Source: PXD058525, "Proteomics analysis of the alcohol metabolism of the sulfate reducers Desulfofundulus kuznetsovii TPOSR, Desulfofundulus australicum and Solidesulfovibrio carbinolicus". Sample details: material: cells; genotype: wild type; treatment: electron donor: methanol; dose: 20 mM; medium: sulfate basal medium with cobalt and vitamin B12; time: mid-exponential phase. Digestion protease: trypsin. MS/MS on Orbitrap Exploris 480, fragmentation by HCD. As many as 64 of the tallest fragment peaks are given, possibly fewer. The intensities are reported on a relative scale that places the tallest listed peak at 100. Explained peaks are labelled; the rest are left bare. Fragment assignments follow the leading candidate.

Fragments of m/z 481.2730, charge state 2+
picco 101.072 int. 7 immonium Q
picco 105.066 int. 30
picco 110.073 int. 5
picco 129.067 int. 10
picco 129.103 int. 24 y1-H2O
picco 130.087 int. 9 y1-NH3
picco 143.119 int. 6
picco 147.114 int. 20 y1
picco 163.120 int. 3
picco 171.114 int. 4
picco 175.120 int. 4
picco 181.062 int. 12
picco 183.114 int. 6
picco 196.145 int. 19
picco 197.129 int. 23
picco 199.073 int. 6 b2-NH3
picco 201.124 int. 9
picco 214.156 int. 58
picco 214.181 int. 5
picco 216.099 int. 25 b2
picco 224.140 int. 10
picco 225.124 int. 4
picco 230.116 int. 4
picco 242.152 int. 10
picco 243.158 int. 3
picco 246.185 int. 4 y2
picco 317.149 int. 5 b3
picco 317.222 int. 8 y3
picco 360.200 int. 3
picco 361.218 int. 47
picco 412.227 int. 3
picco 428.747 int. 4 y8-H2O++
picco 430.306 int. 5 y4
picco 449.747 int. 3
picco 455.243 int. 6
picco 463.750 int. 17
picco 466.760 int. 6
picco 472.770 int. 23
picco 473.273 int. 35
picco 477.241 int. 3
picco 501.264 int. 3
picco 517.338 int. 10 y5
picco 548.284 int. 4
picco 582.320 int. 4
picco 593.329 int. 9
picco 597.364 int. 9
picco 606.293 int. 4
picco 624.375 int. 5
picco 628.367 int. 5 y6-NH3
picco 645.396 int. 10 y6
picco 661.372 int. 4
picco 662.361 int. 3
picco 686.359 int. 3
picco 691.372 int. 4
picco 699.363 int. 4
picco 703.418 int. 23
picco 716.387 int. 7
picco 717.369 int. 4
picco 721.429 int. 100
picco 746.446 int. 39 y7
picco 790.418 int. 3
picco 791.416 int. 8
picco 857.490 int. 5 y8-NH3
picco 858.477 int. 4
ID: SQTQSLAVK
Assignment confidence: 99%
Mods: none
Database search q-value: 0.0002
Protein match: Large ribosomal subunit protein bL25 (rplY, A0A4P6HIM1)
Neutral mass: 960.531 Da
Residues the ladder does not order: S1-Q2